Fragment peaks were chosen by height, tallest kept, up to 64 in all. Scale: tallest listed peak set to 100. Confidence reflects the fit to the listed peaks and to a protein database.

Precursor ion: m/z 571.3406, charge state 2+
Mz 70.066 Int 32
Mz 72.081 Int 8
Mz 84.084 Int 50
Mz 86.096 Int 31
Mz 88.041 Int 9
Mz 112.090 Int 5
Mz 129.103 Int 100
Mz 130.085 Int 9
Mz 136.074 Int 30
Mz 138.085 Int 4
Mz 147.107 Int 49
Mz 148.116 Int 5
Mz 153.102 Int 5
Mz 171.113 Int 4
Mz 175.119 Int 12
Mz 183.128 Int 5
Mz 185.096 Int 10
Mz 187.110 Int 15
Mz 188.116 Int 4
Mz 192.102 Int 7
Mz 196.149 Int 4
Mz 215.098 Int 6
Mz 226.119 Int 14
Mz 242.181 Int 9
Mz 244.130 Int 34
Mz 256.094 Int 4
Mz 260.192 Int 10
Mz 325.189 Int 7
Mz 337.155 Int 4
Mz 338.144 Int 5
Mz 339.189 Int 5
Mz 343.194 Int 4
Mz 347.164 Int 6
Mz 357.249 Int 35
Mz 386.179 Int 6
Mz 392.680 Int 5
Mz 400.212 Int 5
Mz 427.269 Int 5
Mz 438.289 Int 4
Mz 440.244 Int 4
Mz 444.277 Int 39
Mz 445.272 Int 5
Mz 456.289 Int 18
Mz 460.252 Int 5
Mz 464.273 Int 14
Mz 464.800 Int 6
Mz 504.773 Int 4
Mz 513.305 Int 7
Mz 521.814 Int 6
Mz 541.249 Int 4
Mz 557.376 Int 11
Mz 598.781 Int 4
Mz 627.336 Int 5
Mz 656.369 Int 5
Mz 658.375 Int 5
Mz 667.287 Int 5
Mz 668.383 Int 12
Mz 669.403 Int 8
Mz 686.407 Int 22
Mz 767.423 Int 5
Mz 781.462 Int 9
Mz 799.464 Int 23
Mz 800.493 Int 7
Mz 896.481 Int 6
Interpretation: VDKIEISPLK
Probability correct: 0.99
Also possible: -
PTMs: none
Calculated mass: 1140.6754 Da
Precursor error: -7.7 ppm
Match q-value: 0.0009
Protein: Glutamine-rich protein 2 (LOC102654344, A0A7M7L5T3)
Position in protein: 596-605
Protein's organism: Apis mellifera
Observed mass: 1140.667 Da
Stretches of unproven order: none
Annotated peaks:
Mz 70.066 Int 32 "imm. P"
Mz 72.081 Int 8 "imm. V"
Mz 84.084 Int 50 "?"
Mz 86.096 Int 31 "imm. L/I"
Mz 88.041 Int 9 "imm. D"
Mz 112.090 Int 5 "?"
Mz 129.103 Int 100 "y1-H2O"
Mz 130.085 Int 9 "y1-NH3"
Mz 136.074 Int 30 "?"
Mz 138.085 Int 4 "?"
Mz 147.107 Int 49 "y1"
Mz 148.116 Int 5 "?"
Mz 153.102 Int 5 "?"
Mz 171.113 Int 4 "?"
Mz 175.119 Int 12 "?"
Mz 183.128 Int 5 "?"
Mz 185.096 Int 10 "?"
Mz 187.110 Int 15 "a2"
Mz 188.116 Int 4 "a2+i"
Mz 192.102 Int 7 "?"
Mz 196.149 Int 4 "?"
Mz 215.098 Int 6 "b2"
Mz 226.119 Int 14 "?"
Mz 242.181 Int 9 "y2-H2O"
Mz 244.130 Int 34 "int(DK)"
Mz 256.094 Int 4 "?"
Mz 260.192 Int 10 "y2"
Mz 325.189 Int 7 "b3-H2O"
Mz 337.155 Int 4 "?"
Mz 338.144 Int 5 "?"
Mz 339.189 Int 5 "?"
Mz 343.194 Int 4 "b3"
Mz 347.164 Int 6 "?"
Mz 357.249 Int 35 "y3"
Mz 386.179 Int 6 "?"
Mz 392.680 Int 5 "?"
Mz 400.212 Int 5 "?"
Mz 427.269 Int 5 "y4-NH3"
Mz 438.289 Int 4 "?"
Mz 440.244 Int 4 "?"
Mz 444.277 Int 39 "y4"
Mz 445.272 Int 5 "?"
Mz 456.289 Int 18 "b4"
Mz 460.252 Int 5 "?"
Mz 464.273 Int 14 "?"
Mz 464.800 Int 6 "?"
Mz 504.773 Int 4 "?"
Mz 513.305 Int 7 "y9-NH3²⁺"
Mz 521.814 Int 6 "y9²⁺"
Mz 541.249 Int 4 "?"
Mz 557.376 Int 11 "y5"
Mz 598.781 Int 4 "?"
Mz 627.336 Int 5 "?"
Mz 656.369 Int 5 "?"
Mz 658.375 Int 5 "?"
Mz 667.287 Int 5 "?"
Mz 668.383 Int 12 "y6-H2O"
Mz 669.403 Int 8 "y6-NH3"
Mz 686.407 Int 22 "y6"
Mz 767.423 Int 5 "b7-H2O"
Mz 781.462 Int 9 "y7-H2O"
Mz 799.464 Int 23 "y7"
Mz 800.493 Int 7 "?"
Mz 896.481 Int 6 "?"

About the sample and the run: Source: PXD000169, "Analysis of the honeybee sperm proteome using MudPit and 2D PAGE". The sample derives from Apis mellifera. Sample conditions: material: sperm; time: adult male, 2-3 weeks after emergence; method: MudPIT, strong cation exchange then C18, Agilent QTOF. Digestion enzyme: trypsin.